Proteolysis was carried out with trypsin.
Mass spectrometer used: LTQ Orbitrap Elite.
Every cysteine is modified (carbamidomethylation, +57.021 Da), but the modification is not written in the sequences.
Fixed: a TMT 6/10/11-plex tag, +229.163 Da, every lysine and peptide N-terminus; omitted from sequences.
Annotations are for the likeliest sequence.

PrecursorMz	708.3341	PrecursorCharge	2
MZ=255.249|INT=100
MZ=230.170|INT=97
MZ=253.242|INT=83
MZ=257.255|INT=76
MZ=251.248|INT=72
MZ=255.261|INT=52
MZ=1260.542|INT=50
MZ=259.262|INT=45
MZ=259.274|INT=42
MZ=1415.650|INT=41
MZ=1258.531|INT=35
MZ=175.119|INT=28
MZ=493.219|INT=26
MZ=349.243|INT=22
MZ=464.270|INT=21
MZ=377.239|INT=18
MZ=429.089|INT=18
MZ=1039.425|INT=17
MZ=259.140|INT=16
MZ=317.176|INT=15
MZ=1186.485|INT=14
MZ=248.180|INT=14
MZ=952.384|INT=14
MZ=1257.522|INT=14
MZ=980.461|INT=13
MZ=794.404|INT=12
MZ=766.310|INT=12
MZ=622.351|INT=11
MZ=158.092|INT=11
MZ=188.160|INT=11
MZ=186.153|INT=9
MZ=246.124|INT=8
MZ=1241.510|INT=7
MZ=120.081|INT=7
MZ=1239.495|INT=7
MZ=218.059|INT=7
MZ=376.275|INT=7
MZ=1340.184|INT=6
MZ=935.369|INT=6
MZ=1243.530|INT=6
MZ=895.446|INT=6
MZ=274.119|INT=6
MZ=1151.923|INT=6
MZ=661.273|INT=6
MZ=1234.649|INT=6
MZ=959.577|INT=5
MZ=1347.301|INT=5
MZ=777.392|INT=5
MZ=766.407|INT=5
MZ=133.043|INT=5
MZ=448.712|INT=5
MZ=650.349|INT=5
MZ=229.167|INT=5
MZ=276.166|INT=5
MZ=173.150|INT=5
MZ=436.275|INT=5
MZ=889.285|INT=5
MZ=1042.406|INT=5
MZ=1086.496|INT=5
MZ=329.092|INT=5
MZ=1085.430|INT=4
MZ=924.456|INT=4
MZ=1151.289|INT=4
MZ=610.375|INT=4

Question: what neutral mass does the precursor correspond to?
By the relation M = (m/z − 1.00728) × 2, M is 1414.654 Da.

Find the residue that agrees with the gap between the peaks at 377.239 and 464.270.
The gap comes to 87.031. The residue that fits is serine (S), residue mass 87.032.

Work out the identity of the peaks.
175.119: y1, 276.166: y2, 493.219: y4, 766.310: y7, 952.384: y8, 1039.425: y9, 377.239: b1, 464.270: b2, 650.349: b3, 794.404: b5, 980.461: b7, 158.092: y1-NH3, 259.140: y2-NH3, 935.369: y8-NH3, 349.243: a1, 436.275: a2, 622.351: a3, 766.407: a5, 1415.650: parent, 120.081: F immonium, 133.043: C(cam) immonium, 230.170: tag ion

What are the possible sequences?
  FSWGSEGCTR	almost certain

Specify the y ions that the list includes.
y1, y2, y4, y7, y8 and y9.

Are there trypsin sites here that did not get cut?
The peptide contains none.

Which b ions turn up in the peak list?
b1, b2, b3, b5 and b7.

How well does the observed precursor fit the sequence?
The deviation from the calculated m/z of 708.3324 is +2.4 ppm.